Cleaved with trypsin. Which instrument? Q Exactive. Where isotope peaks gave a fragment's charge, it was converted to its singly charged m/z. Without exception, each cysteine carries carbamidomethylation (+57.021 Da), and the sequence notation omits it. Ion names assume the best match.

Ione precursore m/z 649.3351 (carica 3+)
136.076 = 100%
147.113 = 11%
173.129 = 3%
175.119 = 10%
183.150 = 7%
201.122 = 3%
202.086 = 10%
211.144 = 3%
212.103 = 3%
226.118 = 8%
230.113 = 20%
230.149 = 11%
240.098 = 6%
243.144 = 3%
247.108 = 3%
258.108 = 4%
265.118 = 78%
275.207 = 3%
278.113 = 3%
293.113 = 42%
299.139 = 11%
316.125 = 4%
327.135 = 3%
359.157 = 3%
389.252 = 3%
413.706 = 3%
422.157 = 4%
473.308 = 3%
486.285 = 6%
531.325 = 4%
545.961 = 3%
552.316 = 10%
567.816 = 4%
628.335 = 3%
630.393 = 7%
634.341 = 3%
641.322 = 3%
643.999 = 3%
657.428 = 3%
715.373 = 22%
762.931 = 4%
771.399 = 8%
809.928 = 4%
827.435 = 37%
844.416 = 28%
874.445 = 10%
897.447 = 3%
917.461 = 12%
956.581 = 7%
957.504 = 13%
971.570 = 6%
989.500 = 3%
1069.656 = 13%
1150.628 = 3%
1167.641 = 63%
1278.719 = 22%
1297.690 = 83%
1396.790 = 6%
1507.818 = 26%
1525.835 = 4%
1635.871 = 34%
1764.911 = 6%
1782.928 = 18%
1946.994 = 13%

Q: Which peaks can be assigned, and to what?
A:
mz,ion
136.076,Y immonium
265.118,a2
1167.641,y9
293.113,b2
827.435,y13++
1635.871,y13-H2O
844.416,y6
1507.818,y12-NH3
715.373,y5
1278.719,y10-NH3
230.113,internal-QT
1782.928,y14
957.504,y7
230.149,internal-TK
147.113,y1
299.139,internal-YY-CO
552.316,y4
183.150,internal-PL-CO
1396.790,y11
1764.911,y14-H2O
240.098,internal-EQ-H2O
258.108,internal-EQ
422.157,b3
762.931,y12++
989.500,b8
389.252,y3
243.144,internal-NK
212.103,internal-QT-H2O
211.144,internal-PL
275.207,y2
1150.628,y9-NH3
278.113,internal-YN
359.157,internal-EQT
413.706,y6-H2O++
327.135,internal-YY

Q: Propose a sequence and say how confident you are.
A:
* YEEQTKPLIEYYNKK | high, 99%

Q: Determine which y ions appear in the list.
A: y1, y2, y3, y4, y5, y6, y7, y9, y11, y12, y13 and y14.

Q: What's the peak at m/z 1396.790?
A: m/z 1396.790, ion y11, the last 11 residues (TKPLIEYYNKK), charge 1+.

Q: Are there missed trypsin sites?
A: 1, after K14.